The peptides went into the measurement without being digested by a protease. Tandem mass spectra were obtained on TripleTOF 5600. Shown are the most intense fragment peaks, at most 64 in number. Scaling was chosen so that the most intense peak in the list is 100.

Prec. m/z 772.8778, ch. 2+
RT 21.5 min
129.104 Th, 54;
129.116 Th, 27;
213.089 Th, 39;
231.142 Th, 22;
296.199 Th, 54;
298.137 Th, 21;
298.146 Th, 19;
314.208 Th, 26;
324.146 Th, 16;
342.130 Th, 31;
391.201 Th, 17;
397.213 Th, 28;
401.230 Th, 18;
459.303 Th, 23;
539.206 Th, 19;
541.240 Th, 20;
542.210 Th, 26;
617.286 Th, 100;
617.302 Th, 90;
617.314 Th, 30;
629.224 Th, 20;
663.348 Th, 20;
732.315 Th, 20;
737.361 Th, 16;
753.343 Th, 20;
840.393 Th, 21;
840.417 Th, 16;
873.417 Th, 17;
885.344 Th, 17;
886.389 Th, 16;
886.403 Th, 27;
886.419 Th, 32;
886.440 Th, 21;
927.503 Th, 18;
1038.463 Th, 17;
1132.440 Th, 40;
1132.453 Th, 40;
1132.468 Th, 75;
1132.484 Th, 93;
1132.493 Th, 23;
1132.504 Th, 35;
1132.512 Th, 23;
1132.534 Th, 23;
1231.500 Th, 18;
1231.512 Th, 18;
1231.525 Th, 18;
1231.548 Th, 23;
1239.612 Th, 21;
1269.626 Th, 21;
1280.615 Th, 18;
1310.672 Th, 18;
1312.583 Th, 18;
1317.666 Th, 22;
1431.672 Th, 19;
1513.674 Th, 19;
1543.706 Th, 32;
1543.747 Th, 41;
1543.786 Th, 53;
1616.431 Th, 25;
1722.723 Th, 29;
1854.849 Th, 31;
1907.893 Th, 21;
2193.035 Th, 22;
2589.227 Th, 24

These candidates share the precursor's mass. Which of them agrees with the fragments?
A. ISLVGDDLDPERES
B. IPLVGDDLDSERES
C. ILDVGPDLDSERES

A. The b and y ion matches total 8 for A, 3 for B and 3 for C.

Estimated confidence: near certain
Fragment assignments:
ion	m/z
b3-H2O	296.199
b3	314.208
y3	391.201
y5	617.286
y6	732.315
y10	1132.468
y11	1231.548
b12	1310.672
y13	1431.672